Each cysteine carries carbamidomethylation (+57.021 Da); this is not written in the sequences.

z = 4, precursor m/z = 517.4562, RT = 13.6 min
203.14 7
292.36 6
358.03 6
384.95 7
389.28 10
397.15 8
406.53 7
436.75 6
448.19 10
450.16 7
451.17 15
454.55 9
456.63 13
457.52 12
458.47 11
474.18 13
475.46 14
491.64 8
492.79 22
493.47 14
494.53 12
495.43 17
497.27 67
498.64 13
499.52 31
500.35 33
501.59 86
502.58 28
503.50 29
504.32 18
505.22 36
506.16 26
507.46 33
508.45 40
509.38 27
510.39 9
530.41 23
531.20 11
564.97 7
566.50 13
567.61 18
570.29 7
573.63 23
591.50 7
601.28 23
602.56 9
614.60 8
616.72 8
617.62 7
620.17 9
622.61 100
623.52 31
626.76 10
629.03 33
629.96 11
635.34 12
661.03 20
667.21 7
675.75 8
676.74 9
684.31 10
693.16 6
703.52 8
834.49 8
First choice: SDM(+15.99)ETHM(+15.99)AAEHCQVTCK - probable, 95%
Modifications: oxidation on M3 and oxidation on M7
Theoretical neutral mass: 2065.7962 Da
Intensity explained: 18%
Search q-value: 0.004
Source protein: TRAF-type zinc finger domain-containing protein 1 (TRAFD1, O14545)
Species: Homo sapiens
Measured neutral mass: 2065.796 Da
Peaks accounted for: b2 at 203.14, y11(3+) or a4 at 451.17, y4 at 507.46, y13(3+) at 530.41, y10(2+) at 602.56, y15(3+) at 622.61, y5 at 635.34, y11(2+) at 675.75

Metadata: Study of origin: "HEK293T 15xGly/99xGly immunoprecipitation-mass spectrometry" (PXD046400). Species sampled: Homo sapiens. Sample details: strain: HEK293T; material: cells; extract: anti-HA immunoprecipitate. Digestion of the proteins employed trypsin. Fragmentation by CID; spectra measured on LTQ Orbitrap Elite. Fragment tolerance: 0.5 m/z.